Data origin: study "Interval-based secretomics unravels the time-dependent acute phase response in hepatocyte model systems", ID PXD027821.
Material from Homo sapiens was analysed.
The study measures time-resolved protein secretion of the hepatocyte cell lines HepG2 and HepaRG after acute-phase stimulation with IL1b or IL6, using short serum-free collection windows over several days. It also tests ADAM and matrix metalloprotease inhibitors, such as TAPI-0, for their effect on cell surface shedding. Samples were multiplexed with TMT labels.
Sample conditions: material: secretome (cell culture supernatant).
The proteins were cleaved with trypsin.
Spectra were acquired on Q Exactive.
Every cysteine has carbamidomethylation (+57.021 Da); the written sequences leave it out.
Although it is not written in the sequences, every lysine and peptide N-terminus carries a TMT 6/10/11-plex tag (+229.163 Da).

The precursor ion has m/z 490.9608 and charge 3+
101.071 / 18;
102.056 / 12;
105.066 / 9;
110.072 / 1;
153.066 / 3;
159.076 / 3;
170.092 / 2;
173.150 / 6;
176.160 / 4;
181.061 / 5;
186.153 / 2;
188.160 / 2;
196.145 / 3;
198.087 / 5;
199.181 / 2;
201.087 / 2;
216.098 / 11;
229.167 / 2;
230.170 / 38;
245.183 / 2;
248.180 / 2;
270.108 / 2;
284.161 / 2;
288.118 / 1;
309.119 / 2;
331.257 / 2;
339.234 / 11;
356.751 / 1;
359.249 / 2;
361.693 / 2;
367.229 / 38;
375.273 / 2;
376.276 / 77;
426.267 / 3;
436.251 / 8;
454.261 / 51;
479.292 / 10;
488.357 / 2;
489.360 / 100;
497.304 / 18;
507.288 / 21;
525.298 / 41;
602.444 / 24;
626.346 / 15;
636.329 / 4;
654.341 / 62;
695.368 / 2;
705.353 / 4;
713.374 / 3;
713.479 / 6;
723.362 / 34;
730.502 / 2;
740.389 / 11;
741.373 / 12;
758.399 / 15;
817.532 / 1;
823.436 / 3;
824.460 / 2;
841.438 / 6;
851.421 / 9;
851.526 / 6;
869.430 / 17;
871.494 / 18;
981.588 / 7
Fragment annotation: 101.071 [immonium Q], 102.056 [immonium E], 110.072 [immonium H], 159.076 [internal-SA], 198.087 [internal-SQ-H2O], 201.087 [internal-AE], 216.098 [internal-SQ], 230.170 [tag ion], 245.183 [y2(2+)], 270.108 [internal-SAE-H2O], 288.118 [internal-SAE], 339.234 [a1], 359.249 [y1-NH3], 367.229 [b1], 376.276 [y1], 426.267 [a2], 436.251 [b2-H2O], 454.261 [b2], 489.360 [y2], 497.304 [a3], 507.288 [b3-H2O], 525.298 [b3], 602.444 [y3], 626.346 [a4], 636.329 [b4-H2O], 654.341 [b4], 713.374 [a5], 713.479 [y4-NH3], 723.362 [b5-H2O], 730.502 [y4], 741.373 [b5], 817.532 [y5], 841.438 [a6], 851.421 [b6-H2O], 869.430 [b6]
Peptide candidates:
1. HSAESQILK, probability 99%
Modifications: only the fixed ones; Chemical formula: C59[13C]8H113N15[15N]2O19; Calculated mass: 1469.8608 Da; Precursor mass error: -0.1 ppm; Explained intensity: 84%; Bonds covered: 8 of 8; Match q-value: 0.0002; Protein match: Nicotinamide N-methyltransferase (NNMT, P40261); Protein's organism: Homo sapiens; Observed mass: 1469.861 Da; Residues whose order the peaks leave open: none